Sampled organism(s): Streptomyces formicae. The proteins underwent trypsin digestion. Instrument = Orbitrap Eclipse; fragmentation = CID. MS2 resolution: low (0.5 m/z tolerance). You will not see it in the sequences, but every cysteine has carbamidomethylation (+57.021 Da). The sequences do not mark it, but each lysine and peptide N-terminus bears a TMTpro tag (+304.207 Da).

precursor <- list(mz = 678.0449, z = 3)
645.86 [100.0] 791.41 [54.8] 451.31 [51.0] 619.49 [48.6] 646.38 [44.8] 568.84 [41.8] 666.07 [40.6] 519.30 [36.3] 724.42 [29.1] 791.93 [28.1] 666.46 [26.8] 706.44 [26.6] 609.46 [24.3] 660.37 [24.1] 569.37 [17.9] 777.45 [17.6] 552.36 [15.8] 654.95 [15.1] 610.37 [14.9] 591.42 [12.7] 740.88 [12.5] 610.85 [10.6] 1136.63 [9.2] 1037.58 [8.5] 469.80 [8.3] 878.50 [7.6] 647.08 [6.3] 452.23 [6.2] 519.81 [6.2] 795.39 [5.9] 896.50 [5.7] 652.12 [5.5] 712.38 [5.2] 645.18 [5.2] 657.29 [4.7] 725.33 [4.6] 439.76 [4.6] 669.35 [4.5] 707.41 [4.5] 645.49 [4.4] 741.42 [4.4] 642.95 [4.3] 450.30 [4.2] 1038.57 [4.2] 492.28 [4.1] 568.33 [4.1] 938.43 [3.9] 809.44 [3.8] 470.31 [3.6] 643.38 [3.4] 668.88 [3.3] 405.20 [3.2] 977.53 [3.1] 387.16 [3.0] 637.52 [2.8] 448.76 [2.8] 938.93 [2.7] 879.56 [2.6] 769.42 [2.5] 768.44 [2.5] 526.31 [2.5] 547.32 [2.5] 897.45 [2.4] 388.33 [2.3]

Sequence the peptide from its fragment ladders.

With a charge of 3+, the precursor at m/z 678.0449 amounts to 2031.113 Da as a neutral molecule.

Reading the y ions from the C-terminus, with water plus a proton (19.018) as the start:
y1 451.31: +432.29 = K(+304.21)
y2 552.36: +101.05 = T
y3 609.46: +57.10 = G
y4 724.42: +114.96 = D
y5 795.39: +70.97 = A
y6 896.50: +101.11 = T
Last y ion to whole peptide (MH+): 1135.62 = a gap that this step does not resolve

b ladder, starting at 1.007 for a proton, read from the N-terminus:
b? 809.44: +808.43 = a gap that this step does not resolve
b? 938.43: +128.99 = E
b? 1037.58: +99.15 = V
b? 1136.63: +99.05 = V

The steps fix [gap 808.43]EVVTADGTK, where a mass stands for residues that they leave open.

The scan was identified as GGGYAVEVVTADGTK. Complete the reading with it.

808.43: (+304.21)-GGGYAV, 808.440 by calculation
Peptide mass: 2031.113 Da (calculated).

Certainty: almost certain, 99%
Peak annotations:
448.76: y6^2
451.31: y1
452.23: y1+i
469.80: b7^2
519.30: b8^2
552.36: y2
568.84: b9^2
591.42: y3-H2O
609.46: y3
619.49: b10^2
645.86: b11-H2O^2
654.95: b11^2
706.44: y4-H2O
712.38: b12^2
724.42: y4
725.33: y4+i
740.88: b13^2
777.45: y5-H2O
791.41: b14^2 or b6-H2O
795.39: y5
809.44: b6
878.50: y6-H2O
896.50: y6
897.45: y6+i
938.43: b7
977.53: y7-H2O
1037.58: b8
1038.57: b8+i
1136.63: b9